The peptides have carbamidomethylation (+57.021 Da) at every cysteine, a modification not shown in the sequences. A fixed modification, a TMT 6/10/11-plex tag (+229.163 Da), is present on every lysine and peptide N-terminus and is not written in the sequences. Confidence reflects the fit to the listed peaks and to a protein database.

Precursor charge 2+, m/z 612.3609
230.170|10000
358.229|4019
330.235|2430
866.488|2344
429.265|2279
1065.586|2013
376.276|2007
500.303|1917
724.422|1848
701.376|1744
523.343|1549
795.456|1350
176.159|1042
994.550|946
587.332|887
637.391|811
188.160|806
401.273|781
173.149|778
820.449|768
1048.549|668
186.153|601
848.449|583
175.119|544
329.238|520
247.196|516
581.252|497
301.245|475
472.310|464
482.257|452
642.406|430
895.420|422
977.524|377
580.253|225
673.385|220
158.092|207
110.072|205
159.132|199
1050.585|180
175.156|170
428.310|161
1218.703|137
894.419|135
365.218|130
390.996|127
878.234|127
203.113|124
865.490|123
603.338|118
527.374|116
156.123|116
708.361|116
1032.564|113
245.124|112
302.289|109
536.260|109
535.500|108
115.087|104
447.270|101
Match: QAASNFK (99%)
Modifications: only the fixed ones | Calculated monoisotopic mass: 1222.7076 Da | Intensity explained: 71% | Bond coverage: 6 of 6 | Source protein: Casein kinase II subunit beta (CSNK2B, P67870) | Protein positions: 202-208 | Observed mass: 1222.707 Da | Termini: one end was not made by the enzyme
Peak annotations:
230.170: cleaved tag
330.235: a1
358.229: b1
376.276: y1
401.273: a2
429.265: b2
472.310: a3
500.303: b3
523.343: y2
587.332: b4
637.391: y3
673.385: a5
701.376: b5
724.422: y4
795.456: y5
820.449: a6
848.449: b6
866.488: y6

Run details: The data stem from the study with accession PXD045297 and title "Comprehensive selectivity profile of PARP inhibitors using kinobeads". Sample origin: Homo sapiens. Conditions of this sample: material: lysate mix of HEK293, K-562, HepG2 cells and placenta; method: kinobeads pull-down, TMT labelled. The proteins had been digested by trypsin.